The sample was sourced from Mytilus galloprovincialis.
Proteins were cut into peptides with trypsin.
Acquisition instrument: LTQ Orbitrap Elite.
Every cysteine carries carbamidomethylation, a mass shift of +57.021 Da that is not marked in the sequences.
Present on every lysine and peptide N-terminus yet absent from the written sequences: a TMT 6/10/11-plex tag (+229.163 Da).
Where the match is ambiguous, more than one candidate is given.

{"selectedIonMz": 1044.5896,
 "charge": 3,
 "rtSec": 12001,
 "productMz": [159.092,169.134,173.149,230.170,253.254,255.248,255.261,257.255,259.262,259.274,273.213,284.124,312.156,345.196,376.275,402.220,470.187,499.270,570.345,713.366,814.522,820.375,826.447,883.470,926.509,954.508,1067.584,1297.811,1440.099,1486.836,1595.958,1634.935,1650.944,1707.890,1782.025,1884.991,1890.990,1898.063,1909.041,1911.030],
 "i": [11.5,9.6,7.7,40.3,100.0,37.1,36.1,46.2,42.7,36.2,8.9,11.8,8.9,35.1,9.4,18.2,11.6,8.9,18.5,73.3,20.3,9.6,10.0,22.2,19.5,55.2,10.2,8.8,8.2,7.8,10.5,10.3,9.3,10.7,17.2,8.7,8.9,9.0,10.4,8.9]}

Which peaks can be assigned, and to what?
* 376.28 = y1+ +K
* 814.52 = y5+
* 345.20 = b1+ +D
* 402.22 = b2+ +G
* 499.27 = b3+ +P
* 713.37 = b5+ +VD
* 826.45 = b6+ +L
* 883.47 = b7+ +G
* 954.51 = b8+ +A
* 1067.58 = b9+ +I
* 926.51 = a8+
* 284.12 = internal PAD
* 312.16 = internal PVD
* 470.19 = internal PADAD
* 159.09 = imm(W)
* 230.17 = tag ion

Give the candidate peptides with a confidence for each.
DGPVDLGAIPADADWLNIVRPVLEK
How sure: 0.99
Other possibilities: none close

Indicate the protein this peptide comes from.
Ubiquitin carboxyl-terminal hydrolase (MGAL_10B093906, A0A8B6C5W8), residues 183 to 207; number of other genes with the same peptide: 1.

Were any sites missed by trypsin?
No site was missed.